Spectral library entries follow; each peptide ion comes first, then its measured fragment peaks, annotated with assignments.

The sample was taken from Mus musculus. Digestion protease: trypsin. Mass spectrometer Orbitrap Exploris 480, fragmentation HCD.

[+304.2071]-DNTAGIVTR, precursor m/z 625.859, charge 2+
(143.119, 59)
(175.120, 498) <y(1)>
(230.172, 114)
(233.182, 66)
(259.142, 124) <y(2)-NH3>
(276.168, 84) <y(2)>
(305.215, 117) <intact tag>
(358.210, 70) <y(3)-NH3>
(420.244, 123) <b(1)>
(534.289, 58) <b(2)>
(545.343, 67) <y(5)>
(548.375, 74)
(603.845, 58)
(616.381, 107) <y(6)>
(616.854, 83) <precursor-H2O++>
(617.355, 109) <precursor-H2O++ isotope>
(635.336, 88) <b(3)>
(706.373, 84) <b(4)>
(717.428, 70) <y(7)>
(763.395, 446) <b(5)>
(831.472, 652) <y(8)>
(876.480, 171) <b(6)>
(911.485, 222)
(946.499, 55)
(975.548, 63) <b(7)>
(1018.535, 62)
(1019.538, 65)
(1021.544, 80)
(1071.556, 69)
(1072.547, 145)
(1073.551, 167)
(1075.558, 102)
(1077.571, 85)
(1078.569, 98)
(1088.576, 158)
(1089.572, 754)
(1090.572, 999)
(1093.583, 478)
(1095.588, 649)
(1120.574, 64)
ID confidence: 99%

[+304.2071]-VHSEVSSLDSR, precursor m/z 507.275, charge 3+
(120.081, 65)
(136.076, 78)
(158.093, 89) <y(1)-NH3>
(175.120, 299) <y(1)>
(217.083, 109) <int SE>
(245.126, 74) <y(2)-NH3>
(257.179, 161)
(262.153, 999) <y(2)>
(271.176, 582) <b(2)++>
(291.690, 79)
(300.695, 140)
(304.164, 88)
(305.216, 131) <intact tag>
(305.687, 281) <b(3)-H2O++>
(312.168, 87)
(314.692, 383) <b(3)++>
(356.211, 162)
(365.216, 77)
(370.209, 202) <b(4)-H2O++>
(376.290, 143) <a(1)>
(379.214, 222) <b(4)++>
(404.285, 931) <b(1)>
(405.745, 69)
(418.301, 67)
(434.260, 81)
(451.322, 112)
(466.243, 100)
(468.729, 90)
(477.733, 77)
(498.746, 63)
(541.344, 163) <b(2)>
(547.345, 113)
(577.297, 149) <y(5)>
(664.329, 598) <y(6)>
(701.420, 102)
(702.422, 150)
(763.398, 283) <y(7)>
(852.429, 80)
(892.441, 147) <y(8)>
(979.473, 162) <y(9)>
ID confidence: 99%

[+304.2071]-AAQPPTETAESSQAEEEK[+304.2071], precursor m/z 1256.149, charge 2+
(230.172, 67)
(232.179, 47)
(233.182, 56)
(305.216, 119) <intact tag>
(348.258, 90) <a(1)>
(371.159, 50)
(376.254, 286) <b(1)>
(388.290, 38)
(419.297, 38) <a(2)>
(425.206, 53) <int PPTE>
(447.292, 372) <b(2)>
(451.323, 195) <y(1)>
(464.319, 90)
(526.254, 52) <int PPTET>
(547.356, 196) <a(3)>
(575.351, 999) <b(3)>
(580.367, 122) <y(2)>
(709.410, 125) <y(3)>
(726.335, 67)
(769.452, 147) <b(5)>
(838.454, 106) <y(4)>
(909.492, 117) <y(5)>
(968.976, 83) <y(15)++>
(969.477, 272)
(1037.549, 40) <y(6)>
(1124.584, 60) <y(7)>
(1211.613, 86) <y(8)>
(1248.135, 53)
(1340.658, 38) <y(9)>
(1341.663, 45) <y(9) isotope>
(1377.758, 48)
(1411.699, 38) <y(10)>
(1412.699, 44) <y(10) isotope>
(1487.627, 48)
(1537.895, 108)
(1776.806, 50)
(1840.895, 88)
(1919.938, 63)
(1936.945, 88) <y(15)>
(1937.946, 346)
ID confidence: 99%

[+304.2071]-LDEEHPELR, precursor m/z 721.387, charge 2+
(136.077, 132)
(175.120, 423) <y(1)>
(227.104, 131) <int PE>
(230.172, 177)
(233.182, 120)
(248.196, 119)
(288.205, 535) <y(2)>
(305.216, 171) <intact tag>
(388.290, 119)
(418.301, 108) <b(1)>
(454.268, 133)
(492.294, 164)
(497.274, 177) <y(4)-NH3>
(514.302, 356) <y(4)>
(533.330, 190) <b(2)>
(564.293, 95)
(577.789, 133) <b(7)++>
(634.332, 115) <b(8)++>
(651.361, 736) <y(5)>
(662.372, 125) <b(3)>
(780.404, 158) <y(6)>
(791.415, 393) <b(4)>
(900.480, 119) <a(5)>
(909.448, 495) <y(7)>
(928.476, 205) <b(5)>
(1024.476, 213) <y(8)>
(1154.572, 127) <b(7)>
(1212.604, 88)
(1263.609, 133)
(1266.615, 94)
(1267.619, 112)
(1268.625, 242)
(1269.625, 296)
(1279.634, 86)
(1280.634, 269)
(1281.635, 504)
(1281.727, 89)
(1284.643, 629)
(1285.646, 834)
(1286.650, 999)
ID confidence: 99%

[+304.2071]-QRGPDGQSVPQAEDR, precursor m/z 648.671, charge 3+
(158.093, 61) <y(1)-NH3>
(175.120, 651) <y(1)>
(226.120, 173) <int PQ>
(273.121, 83) <y(2)-NH3>
(290.148, 337) <y(2)>
(297.158, 87) <int PQA>
(358.175, 116) <y(6)++>
(393.752, 65)
(426.201, 65) <int PQAE>
(429.745, 555) <b(5)++>
(433.275, 77) <b(1)>
(490.229, 91) <y(4)>
(541.228, 86) <int PQAED>
(551.803, 95)
(565.801, 226) <b(8)++>
(601.338, 152)
(615.336, 227) <b(9)++>
(629.374, 100) <b(3)-NH3>
(642.999, 67) <precursor-NH3+++>
(696.347, 78)
(697.344, 150)
(698.310, 113) <y(6)-NH3>
(698.348, 153)
(715.341, 719) <y(6)>
(727.892, 64) <b(11)++>
(728.395, 67) <b(11)++ isotope>
(814.414, 81) <y(7)>
(858.482, 64) <b(5)>
(883.425, 167) <y(8)-H2O>
(891.435, 172)
(891.935, 529)
(892.435, 999)
(901.443, 129) <y(8)>
(905.933, 67)
(906.433, 106)
(1069.527, 81)
(1086.524, 761) <y(10)>
(1201.667, 96)
(1355.628, 144) <y(13)>
(1609.749, 80)
ID confidence: 99%

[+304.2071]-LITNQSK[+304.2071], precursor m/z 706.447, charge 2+
(179.171, 67)
(230.172, 398)
(232.179, 89)
(233.182, 116)
(233.189, 63)
(305.216, 394) <intact tag>
(388.290, 148)
(390.306, 373) <a(1)>
(418.301, 999) <b(1)>
(451.323, 280) <y(1)>
(503.391, 83) <a(2)>
(531.386, 540) <b(2)>
(538.355, 385) <y(2)>
(619.415, 57)
(632.435, 232) <b(3)>
(649.389, 65) <y(3)-NH3>
(666.415, 169) <y(3)>
(688.432, 190)
(697.935, 102) <precursor-NH3++>
(746.478, 256) <b(4)>
(763.505, 84)
(780.459, 252) <y(4)>
(846.543, 76) <a(5)>
(874.536, 283) <b(5)>
(881.506, 420) <y(5)>
(961.568, 126) <b(6)>
(979.583, 59)
(994.591, 387) <y(6)>
(1107.679, 91)
(1182.725, 99)
(1233.730, 71)
(1234.722, 104)
(1238.744, 95)
(1239.742, 122)
(1249.757, 123)
(1250.752, 438)
(1251.751, 527)
(1254.760, 338)
(1255.762, 424)
(1256.765, 608)
ID confidence: 99%